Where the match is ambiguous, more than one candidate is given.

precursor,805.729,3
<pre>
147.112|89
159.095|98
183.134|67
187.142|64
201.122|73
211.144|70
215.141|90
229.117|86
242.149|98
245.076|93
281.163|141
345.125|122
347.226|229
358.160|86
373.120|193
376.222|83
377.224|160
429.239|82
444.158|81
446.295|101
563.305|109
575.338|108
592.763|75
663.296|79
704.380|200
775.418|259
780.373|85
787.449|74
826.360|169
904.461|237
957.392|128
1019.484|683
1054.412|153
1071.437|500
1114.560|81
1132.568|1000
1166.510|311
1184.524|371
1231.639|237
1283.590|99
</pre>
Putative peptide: ITGFDEYMNLVLDEAEEVSIK, 99%
PTMs: none
Matched intensity: 78%
Backbone bonds with an ion: 15 of 20
Neutral mass: 2414.165 Da
Residues whose order the peaks leave open: I1-T2, G3-E6, S19-I20
Ions assigned: 147.11 [y1], 187.14 [a2], 201.12 [int. SI], 215.14 [b2], 229.12 [int. LD], 245.08 [int. DE], 347.23 [y3], 358.16 [int. LDE], 446.30 [y4], 575.34 [y5], 663.30 [b6], 704.38 [y6], 775.42 [y7], 826.36 [b7], 904.46 [y8], 957.39 [b8], 1019.48 [y9], 1054.41 [b9-NH3], 1071.44 [b9], 1114.56 [y10-H2O], 1132.57 [y10], 1166.51 [b10-H2O], 1184.52 [b10], 1231.64 [y11], 1283.59 [b11]

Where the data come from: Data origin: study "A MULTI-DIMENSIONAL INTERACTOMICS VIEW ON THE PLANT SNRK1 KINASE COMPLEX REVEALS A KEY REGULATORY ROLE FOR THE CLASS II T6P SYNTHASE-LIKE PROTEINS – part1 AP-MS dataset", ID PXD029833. Material from Arabidopsis thaliana was analysed. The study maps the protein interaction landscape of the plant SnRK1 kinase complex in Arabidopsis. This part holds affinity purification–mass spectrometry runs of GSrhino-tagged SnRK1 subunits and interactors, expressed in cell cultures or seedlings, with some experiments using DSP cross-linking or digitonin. Proteins were subjected to digestion with trypsin.